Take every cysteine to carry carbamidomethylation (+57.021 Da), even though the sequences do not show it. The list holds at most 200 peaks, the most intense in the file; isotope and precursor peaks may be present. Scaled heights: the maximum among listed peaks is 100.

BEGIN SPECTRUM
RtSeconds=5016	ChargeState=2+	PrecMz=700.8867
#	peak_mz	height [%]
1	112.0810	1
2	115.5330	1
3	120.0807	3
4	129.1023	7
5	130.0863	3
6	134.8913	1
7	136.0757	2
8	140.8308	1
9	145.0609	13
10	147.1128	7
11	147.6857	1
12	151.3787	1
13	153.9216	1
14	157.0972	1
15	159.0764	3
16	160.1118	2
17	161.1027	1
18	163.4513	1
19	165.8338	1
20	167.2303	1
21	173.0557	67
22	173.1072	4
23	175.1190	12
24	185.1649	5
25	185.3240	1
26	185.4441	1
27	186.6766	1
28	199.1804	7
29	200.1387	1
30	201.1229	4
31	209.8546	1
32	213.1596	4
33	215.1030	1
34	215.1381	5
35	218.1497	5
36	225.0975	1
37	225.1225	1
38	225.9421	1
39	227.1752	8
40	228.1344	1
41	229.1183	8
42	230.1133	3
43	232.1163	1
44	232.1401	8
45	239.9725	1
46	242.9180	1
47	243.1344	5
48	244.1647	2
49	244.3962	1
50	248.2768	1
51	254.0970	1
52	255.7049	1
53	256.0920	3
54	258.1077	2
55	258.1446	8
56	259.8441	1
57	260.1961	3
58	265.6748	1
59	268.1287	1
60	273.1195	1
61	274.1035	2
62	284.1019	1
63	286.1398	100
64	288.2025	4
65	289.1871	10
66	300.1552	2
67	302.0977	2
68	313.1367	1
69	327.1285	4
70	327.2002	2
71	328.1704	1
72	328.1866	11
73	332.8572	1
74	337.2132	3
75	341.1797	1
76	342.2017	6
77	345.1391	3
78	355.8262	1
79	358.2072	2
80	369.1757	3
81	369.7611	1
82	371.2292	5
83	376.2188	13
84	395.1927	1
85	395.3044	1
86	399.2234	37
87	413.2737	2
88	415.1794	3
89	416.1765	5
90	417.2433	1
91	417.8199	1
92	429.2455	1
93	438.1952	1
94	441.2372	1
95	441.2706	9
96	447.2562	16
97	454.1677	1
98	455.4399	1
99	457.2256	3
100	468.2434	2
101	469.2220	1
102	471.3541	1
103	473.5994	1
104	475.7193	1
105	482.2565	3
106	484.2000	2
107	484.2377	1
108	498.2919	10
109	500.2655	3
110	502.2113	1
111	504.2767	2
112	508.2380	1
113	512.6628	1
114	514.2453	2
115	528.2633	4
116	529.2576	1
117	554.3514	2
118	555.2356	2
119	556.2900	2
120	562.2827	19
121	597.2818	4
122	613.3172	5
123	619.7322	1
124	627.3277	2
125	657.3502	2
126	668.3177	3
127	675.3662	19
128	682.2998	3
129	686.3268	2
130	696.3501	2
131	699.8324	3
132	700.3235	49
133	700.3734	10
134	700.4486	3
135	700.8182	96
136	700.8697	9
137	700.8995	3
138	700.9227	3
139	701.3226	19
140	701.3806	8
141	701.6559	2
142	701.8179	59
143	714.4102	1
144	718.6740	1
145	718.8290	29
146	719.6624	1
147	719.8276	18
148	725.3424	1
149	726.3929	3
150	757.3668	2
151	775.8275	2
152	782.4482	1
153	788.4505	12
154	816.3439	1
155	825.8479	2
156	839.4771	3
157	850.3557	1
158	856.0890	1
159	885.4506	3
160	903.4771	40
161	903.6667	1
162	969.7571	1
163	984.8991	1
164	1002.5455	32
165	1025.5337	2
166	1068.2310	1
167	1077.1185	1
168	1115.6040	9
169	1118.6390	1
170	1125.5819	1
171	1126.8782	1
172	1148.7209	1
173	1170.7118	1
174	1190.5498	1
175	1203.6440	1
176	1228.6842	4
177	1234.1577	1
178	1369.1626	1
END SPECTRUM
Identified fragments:
ion	m/z
y1	147.1128
y2	218.1497
y3	289.1871
y4	376.2188
y5	447.2562
y6	562.2827
y7	675.3662
y8	788.4505
y9	903.4771
y10	1002.5455
b1	173.0557
b2	286.1398
b3	399.2234
b4	498.2919
b5	613.3172
y1-H2O	129.1023
y1-NH3	130.0863
y2-H2O	200.1387
y2-NH3	201.1229
y4-H2O	358.2072
y5-H2O	429.2455
y7-H2O	657.3502
b2-H2O	268.1287
a1	145.0609
a2	258.1446
a3	371.2292
AS internal	159.0764
LV-CO internal	185.1649
LL-CO internal	199.1804
LV internal	213.1596
VD internal	215.1030
LL internal	227.1752
DL internal	229.1183
ASA internal	230.1133
DAS-H2O internal	256.0920
DAS internal	274.1035
IDA internal	300.1552
LVD internal	328.1866
DLI internal	342.2017
DASA internal	345.1391
LLVD internal	441.2706
DLID internal	457.2256
Putative peptide: [+43.0058]-ELLVDLIDASAAK (prob. 0.99)
Mods: carbamylation on the N-terminus; Molecular formula: C61H105N15O22; Error: +2.1 ppm; Backbone bonds with an ion: 12 of 12; From protein: Plexin-D1 (PLXND1, Q9Y4D7); Residues: 1465-1477; Neutral mass: 1399.759 Da; Order not shown by the fragments: none

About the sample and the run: Source organism: Homo sapiens. The sample: clinical group: histologically normal; time: fetal; material: placenta; extract: basic reversed-phase peptide fractionation; method: basic reversed-phase fractionation, LTQ Orbitrap Elite; fraction: 22. Digestion protease: trypsin. The peptide ions were fragmented by HCD.